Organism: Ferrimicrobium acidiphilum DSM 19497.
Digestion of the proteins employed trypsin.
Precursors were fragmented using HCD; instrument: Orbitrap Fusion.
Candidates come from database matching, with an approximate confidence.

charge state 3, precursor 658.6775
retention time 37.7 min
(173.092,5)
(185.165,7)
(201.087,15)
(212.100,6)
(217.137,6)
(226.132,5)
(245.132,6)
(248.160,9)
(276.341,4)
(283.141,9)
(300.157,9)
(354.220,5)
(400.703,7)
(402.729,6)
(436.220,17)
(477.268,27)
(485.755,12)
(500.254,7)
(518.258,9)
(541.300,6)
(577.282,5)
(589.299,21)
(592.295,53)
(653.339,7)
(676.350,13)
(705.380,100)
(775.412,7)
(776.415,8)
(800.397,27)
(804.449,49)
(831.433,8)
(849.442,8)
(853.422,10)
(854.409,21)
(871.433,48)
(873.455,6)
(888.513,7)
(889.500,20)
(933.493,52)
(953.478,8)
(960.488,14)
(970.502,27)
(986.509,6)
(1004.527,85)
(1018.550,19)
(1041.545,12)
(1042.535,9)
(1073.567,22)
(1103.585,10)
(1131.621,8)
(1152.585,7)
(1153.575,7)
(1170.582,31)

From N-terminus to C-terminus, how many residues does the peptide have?
19 amino acid residues.

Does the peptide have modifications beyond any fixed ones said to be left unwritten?
No modification to report.

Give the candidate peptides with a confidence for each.
GPYSLAPNAVAEVIDTQTK (confident)

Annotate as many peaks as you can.
705.38 = y6; 1004.53 = y9; 592.30 = y5; 933.49 = y8; 804.45 = y7; 871.43 = b9; 1170.58 = b12; 477.27 = y4; 800.40 = b8; 970.50 = b10; 589.30 = b6; 854.41 = b9-NH3; 201.09 = int AE; 1041.55 = b11; 853.42 = b9-H2O; 518.26 = b5; 248.16 = y2; 283.14 = int APN; 300.16 = int VAE; 953.48 = b10-NH3; 500.25 = b5-H2O; 986.51 = y9-H2O; 402.73 = y7^2; 173.09 = int AE-CO

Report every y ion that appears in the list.
y2, y4, y5, y6, y7, y8 and y9.

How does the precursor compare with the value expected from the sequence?
m/z (calc) = 658.6775; error = +0.1 ppm.